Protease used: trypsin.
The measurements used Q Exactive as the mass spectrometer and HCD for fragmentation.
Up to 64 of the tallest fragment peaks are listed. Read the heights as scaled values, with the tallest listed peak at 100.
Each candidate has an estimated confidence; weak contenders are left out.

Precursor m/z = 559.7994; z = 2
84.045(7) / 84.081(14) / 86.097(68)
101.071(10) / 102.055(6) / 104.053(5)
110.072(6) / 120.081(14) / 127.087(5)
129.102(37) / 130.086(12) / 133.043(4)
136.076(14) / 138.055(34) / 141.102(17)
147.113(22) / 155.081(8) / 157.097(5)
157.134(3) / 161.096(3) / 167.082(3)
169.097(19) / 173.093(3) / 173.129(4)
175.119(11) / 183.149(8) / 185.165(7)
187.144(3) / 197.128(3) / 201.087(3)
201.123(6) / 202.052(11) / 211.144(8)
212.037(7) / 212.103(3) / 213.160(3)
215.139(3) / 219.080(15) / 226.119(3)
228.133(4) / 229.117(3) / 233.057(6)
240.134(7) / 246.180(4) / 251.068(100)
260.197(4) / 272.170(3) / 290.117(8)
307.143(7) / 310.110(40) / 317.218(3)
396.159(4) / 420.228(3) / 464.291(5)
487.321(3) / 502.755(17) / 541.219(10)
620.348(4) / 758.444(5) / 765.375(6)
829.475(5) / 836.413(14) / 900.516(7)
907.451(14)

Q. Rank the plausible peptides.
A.
* AM(+15.99)AAGVDNLLK | high

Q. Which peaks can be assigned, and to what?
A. 84.08 imm(K-NH3), 86.10 imm(L/I), 104.05 imm(M), 129.10 y1-H2O, 130.09 y1-NH3, 147.11 y1, 155.08 b2-CH4SO, 219.08 b2, 226.12 b3-CH4SO, 228.13 int. AGV, 260.20 y2, 290.12 b3, 487.32 y4, 758.44 y7, 829.48 y8, 900.52 y9

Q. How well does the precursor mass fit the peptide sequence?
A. Theoretical m/z 559.7973; mass error +3.7 ppm.

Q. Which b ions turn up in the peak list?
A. b2 and b3.